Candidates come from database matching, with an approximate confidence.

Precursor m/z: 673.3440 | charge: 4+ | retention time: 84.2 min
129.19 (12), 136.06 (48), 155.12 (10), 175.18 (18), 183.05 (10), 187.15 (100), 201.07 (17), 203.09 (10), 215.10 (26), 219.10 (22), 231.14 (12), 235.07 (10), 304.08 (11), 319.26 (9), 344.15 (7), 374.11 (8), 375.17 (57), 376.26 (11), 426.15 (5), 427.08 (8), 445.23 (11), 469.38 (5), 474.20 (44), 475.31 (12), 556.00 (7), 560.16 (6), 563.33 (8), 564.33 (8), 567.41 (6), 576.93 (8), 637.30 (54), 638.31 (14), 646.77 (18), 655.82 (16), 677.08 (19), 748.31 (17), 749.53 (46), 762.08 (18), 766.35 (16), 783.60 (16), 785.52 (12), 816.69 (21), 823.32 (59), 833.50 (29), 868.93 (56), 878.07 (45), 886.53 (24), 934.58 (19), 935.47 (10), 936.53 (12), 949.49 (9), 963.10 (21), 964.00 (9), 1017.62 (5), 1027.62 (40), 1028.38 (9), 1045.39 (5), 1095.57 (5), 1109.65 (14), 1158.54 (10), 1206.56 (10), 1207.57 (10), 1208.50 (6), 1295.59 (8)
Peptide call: TIDDPRFSIIHGPFSALGEYVAER (very high)
Modifications: none | Mass error: -1.2 ppm | Share of listed intensity explained: 65% | Bond coverage: 12 of 23 | Precursor neutral mass: 2689.347 Da | Stretches of unproven order: T1-I2, P5-I9, I10-G12, P13-A16
Assigned peaks: y1 = 175.18 | y2 = 304.08 | y3 = 375.17 | y4 = 474.20 | y5 = 637.30 | y5(2+) = 319.26 | y6 = 766.35 | y7 = 823.32 | y8 = 936.53 | y20(3+) = 749.53 | b2 = 215.10 | b4 = 445.23 | b9 = 1045.39 | b12(2+) = 677.08 | b16(2+) = 878.07 | b17(2+) = 934.58 | b18(2+) = 963.10 | b19(2+) = 1027.62 | y6-18 = 748.31 | b4-18 = 427.08 | b16-18(2+) = 868.93 | a2 = 187.15 | b10 or b21(2+) = 1158.54 | imm. Y = 136.06 | y3 M+1 = 376.26 | y4 M+1 = 475.31 | y5 M+1 = 638.31

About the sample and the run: The peptides come from proteins digested with trypsin. Instrument: Orbitrap Fusion (fragmentation by HCD). Fragment tolerance: 0.5 m/z.